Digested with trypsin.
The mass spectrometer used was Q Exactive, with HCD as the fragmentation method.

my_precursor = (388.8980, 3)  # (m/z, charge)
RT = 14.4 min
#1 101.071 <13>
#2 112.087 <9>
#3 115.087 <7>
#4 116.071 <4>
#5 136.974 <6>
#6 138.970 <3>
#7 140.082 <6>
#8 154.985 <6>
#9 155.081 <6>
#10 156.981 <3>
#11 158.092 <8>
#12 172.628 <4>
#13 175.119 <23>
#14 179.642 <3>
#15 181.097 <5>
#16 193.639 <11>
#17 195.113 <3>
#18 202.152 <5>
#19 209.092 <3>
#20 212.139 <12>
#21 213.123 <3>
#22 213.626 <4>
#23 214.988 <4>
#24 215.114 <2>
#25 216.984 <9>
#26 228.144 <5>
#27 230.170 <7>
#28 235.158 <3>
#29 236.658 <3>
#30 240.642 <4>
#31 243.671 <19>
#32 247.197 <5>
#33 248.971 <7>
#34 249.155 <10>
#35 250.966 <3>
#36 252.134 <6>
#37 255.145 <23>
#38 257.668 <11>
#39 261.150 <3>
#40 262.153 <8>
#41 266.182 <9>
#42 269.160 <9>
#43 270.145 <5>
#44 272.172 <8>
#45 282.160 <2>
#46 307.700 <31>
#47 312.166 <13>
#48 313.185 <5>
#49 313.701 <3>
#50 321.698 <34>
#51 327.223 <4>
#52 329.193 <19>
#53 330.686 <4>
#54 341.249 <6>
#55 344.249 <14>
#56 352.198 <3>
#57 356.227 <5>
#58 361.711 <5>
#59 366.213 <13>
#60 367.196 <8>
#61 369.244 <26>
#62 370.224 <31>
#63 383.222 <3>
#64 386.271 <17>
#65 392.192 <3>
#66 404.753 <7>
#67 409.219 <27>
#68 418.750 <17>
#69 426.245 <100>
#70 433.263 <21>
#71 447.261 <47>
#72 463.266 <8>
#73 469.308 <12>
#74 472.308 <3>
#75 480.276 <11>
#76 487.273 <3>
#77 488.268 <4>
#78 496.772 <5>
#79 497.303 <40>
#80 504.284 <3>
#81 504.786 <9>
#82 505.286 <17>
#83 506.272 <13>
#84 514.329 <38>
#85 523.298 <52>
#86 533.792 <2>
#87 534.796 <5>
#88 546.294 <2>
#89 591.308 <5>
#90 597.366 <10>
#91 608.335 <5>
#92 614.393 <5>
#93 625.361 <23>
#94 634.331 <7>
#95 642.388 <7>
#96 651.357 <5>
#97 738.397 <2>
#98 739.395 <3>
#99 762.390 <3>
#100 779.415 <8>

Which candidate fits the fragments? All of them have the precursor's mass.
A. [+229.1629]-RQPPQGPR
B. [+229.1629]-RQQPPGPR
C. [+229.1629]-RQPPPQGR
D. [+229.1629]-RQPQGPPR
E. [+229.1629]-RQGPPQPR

B, namely [+229.1629]-RQQPPGPR.

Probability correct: 99%
Interpreted peaks:
175.119: y1
272.172: y2
329.193: y3
426.245: y4
213.626: y4++
523.298: y5
262.153: y5++
651.357: y6
779.415: y7
386.271: b1
193.639: b1++
514.329: b2
257.668: b2++
642.388: b3
321.698: b3++
370.224: b4++
418.750: b5++
447.261: b6++
158.092: y1-NH3
255.145: y2-NH3
312.166: y3-NH3
409.219: y4-NH3
506.272: y5-NH3
634.331: y6-NH3
762.390: y7-NH3
497.303: b2-NH3
249.155: b2-NH3++
625.361: b3-NH3
313.185: b3-NH3++
361.711: b4-NH3++
487.273: b7-NH3++
614.393: a3
383.222: precursor-NH3+++
155.081: internal PG
195.113: internal PP
252.134: internal PPG
101.071: Q immonium
112.087: R-NH3 immonium
230.170: whole tag